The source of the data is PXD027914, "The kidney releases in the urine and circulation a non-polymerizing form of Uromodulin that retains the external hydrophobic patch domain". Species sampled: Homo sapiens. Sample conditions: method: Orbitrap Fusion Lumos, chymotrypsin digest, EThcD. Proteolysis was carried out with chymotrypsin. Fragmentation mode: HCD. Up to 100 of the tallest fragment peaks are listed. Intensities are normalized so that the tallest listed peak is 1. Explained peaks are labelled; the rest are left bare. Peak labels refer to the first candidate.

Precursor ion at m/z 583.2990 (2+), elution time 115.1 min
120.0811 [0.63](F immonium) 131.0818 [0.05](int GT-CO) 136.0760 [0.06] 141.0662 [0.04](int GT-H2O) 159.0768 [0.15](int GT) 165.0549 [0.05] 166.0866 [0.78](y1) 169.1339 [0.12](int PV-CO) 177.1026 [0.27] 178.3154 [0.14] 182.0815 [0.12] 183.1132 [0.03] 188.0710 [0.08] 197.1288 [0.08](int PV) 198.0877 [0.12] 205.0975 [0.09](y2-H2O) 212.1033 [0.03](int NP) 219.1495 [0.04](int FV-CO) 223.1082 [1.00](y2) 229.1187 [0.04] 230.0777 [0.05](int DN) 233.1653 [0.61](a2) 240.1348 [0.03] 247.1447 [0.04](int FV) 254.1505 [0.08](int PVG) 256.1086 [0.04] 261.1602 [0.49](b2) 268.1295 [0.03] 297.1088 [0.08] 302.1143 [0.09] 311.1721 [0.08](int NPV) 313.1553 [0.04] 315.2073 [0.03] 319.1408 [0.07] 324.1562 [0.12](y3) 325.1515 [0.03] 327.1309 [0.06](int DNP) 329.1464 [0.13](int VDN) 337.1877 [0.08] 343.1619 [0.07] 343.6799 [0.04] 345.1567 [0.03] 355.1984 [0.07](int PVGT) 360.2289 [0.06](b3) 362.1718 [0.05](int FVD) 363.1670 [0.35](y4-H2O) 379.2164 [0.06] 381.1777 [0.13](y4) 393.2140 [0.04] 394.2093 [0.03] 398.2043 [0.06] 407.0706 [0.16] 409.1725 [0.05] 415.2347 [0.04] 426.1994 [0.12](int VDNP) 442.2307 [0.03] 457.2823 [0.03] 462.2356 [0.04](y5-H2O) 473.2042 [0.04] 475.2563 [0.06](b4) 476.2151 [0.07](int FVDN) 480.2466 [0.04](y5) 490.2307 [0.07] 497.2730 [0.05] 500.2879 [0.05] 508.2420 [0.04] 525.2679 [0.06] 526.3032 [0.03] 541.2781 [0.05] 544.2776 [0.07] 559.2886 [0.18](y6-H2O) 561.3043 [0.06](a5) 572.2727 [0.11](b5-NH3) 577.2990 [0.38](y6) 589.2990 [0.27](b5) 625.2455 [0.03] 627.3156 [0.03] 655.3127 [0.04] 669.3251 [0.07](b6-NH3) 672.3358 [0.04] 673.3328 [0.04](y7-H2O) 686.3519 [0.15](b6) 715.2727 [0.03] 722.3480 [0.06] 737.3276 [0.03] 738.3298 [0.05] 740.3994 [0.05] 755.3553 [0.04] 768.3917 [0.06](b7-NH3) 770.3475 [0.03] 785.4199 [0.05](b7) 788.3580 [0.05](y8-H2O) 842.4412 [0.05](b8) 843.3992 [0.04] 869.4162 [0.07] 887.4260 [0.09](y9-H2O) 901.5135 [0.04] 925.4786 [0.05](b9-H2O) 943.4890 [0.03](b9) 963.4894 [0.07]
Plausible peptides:
  LFVDNPVGTGF (high)
Calculated mass: 1164.5815 Da; Mass error: +1.6 ppm; Bond coverage: 9 of 10; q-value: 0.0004; Protein: Retinoid-inducible serine carboxypeptidase (SCPEP1, Q9HB40); Observed mass: 1164.583 Da